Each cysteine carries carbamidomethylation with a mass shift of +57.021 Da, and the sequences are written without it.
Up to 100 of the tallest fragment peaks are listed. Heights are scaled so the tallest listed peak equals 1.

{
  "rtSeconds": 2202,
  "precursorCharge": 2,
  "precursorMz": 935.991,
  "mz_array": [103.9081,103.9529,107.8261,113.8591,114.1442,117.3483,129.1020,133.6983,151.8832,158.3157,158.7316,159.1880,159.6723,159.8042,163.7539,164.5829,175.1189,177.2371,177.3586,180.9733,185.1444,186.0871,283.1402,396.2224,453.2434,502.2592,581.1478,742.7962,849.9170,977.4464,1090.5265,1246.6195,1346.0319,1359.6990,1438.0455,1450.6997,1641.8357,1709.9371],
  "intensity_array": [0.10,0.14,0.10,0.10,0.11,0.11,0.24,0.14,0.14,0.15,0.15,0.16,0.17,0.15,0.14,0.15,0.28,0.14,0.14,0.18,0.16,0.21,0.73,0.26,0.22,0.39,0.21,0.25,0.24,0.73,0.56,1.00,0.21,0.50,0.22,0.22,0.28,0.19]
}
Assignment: KTPNAIGVIGSNW(ox)LNDR (0.35)
Peak identities: 175.1189 = y1, 283.1402 = int. PNA, 396.2224 = int. PNAI, 453.2434 = int. PNAIG, 977.4464 = y8, 1090.5265 = y9, 1246.6195 = y11, 1359.6990 = y12, 1641.8357 = y15

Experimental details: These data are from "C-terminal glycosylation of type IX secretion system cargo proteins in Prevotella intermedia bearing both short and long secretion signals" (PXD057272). The sample under study is from Prevotella intermedia ATCC 25611 = DSM 20706. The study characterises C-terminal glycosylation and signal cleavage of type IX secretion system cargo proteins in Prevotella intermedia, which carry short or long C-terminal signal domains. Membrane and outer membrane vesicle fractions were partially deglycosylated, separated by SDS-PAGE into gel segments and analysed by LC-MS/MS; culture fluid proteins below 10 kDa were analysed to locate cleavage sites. Protease for the digest: trypsin. The measurements were made on Orbitrap Fusion Lumos.